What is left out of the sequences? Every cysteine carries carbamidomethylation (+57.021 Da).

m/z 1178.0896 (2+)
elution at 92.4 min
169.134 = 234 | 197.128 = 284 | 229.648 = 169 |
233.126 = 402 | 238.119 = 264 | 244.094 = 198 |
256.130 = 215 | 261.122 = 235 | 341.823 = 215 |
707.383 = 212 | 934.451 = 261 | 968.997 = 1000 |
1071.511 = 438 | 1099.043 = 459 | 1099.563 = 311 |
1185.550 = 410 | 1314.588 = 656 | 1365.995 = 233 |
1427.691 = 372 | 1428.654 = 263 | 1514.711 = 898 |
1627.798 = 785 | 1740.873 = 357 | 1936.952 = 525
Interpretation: ASPYPVILSLENHCTLEQQR [99%]
Modified residues: only the fixed ones | Calculated mass: 2354.1689 Da | Mass error: -1.8 ppm | Share of listed intensity explained: 73% | Bond coverage: 11 of 19 | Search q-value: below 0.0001 | Protein match: 1-phosphatidylinositol 4,5-bisphosphate phosphodiesterase delta-1 (PLCD1, P51178) | Species: Homo sapiens | Measured neutral mass: 2354.165 Da | Residues whose order the peaks leave open: A1-S2, P5-V6, C14-R20
Assigned peaks: 169.134 (PV-CO internal); 197.128 (PV internal); 238.119 (b3-H2O+); 244.094 (EN internal); 256.130 (b3+); 934.451 (y7+); 968.997 (y16++); 1071.511 (y8+); 1099.043 (y18++); 1185.550 (y9+); 1314.588 (y10+); 1427.691 (y11+); 1514.711 (y12+); 1627.798 (y13+); 1740.873 (y14+)

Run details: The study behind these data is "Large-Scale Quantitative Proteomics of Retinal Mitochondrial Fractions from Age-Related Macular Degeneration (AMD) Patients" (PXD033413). Taxon: Homo sapiens. Sample details: material: retinal pigment epithelium, organelle-enriched fraction; clinical group: early AMD (Minnesota Grading System stage 2). The sample was digested using trypsin. The experiment used Orbitrap Fusion Lumos as its mass spectrometer.